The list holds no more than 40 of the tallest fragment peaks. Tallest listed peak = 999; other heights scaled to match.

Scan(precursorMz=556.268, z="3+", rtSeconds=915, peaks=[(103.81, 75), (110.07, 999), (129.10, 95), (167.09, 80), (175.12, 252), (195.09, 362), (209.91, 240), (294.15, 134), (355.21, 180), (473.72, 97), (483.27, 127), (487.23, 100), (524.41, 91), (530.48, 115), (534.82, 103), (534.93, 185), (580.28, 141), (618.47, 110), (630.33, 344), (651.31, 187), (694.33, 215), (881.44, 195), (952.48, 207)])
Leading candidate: HGVGTGAAAGGHFQPM[Oxidation]R
Probability correct: 85%
Chemical formula: C70H107N25O21S
Measured neutral mass: 1665.782 Da
Order not fixed by the main ion series: H1-G2, G4-A7, A9-H12, F13-M16
Matched peaks: [(175.12, "y1"), (694.33, "y5"), (195.09, "b2"), (294.15, "b3"), (580.28, "b7"), (651.31, "b8"), (487.23, "b12(2+)"), (355.21, "y3-CH4SO"), (630.33, "y5-CH4SO"), (881.44, "y8-CH4SO"), (167.09, "a2"), (534.93, "precursor-CH4SO(3+)"), (110.07, "imm(H)")]

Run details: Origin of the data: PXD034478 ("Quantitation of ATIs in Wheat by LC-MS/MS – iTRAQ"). The study covers Triticum aestivum and Triticum turgidum subsp. durum. Flour extracted with 50% 1-propanol/Tris/DTT (total extractable protein), acetone precipitation, trypsin digestion, iTRAQ 4-plex labelling, high-pH RP fractionation into 12 fractions, nanoLC on PepMap C18 with Q Exactive HF DDA. The protein sample was treated with trypsin for digestion. The spectra were recorded on Q Exactive HF.